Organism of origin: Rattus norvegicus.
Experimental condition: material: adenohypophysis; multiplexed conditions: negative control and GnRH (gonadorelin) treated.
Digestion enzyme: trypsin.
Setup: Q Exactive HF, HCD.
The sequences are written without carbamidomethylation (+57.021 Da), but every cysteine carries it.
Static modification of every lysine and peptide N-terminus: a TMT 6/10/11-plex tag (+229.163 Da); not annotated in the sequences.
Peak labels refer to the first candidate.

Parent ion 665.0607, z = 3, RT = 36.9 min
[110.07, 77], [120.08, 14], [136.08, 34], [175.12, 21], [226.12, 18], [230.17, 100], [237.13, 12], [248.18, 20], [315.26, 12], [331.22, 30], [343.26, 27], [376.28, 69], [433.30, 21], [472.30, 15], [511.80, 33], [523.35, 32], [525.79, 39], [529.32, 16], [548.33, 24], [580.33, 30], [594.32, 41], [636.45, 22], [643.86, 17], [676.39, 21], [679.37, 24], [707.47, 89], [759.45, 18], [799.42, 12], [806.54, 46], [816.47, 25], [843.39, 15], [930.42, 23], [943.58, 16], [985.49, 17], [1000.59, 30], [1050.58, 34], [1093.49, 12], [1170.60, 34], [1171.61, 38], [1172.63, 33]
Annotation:
376.28: y1 +K
523.35: y2 +F
707.47: y4 +AL
806.54: y5 +V
943.58: y6 +H
472.30: y6++
759.45: b5
816.47: b6 +G
1050.58: b8 +PH
525.79: b8++
594.32: b9++ +H
643.86: b10++ +V
679.37: b11++ +A
237.13: int HV
110.07: immonium H
120.08: immonium F
230.17: cleaved tag
Best hit: VTLSEGPHHVALFK - near certain, 99%
Mods: only the fixed ones
Backbone bonds with an ion: 8 of 13
Taxon: Rattus norvegicus
Neutral mass: 1992.160 Da
Order taken from the database: V1-E5, P7-H8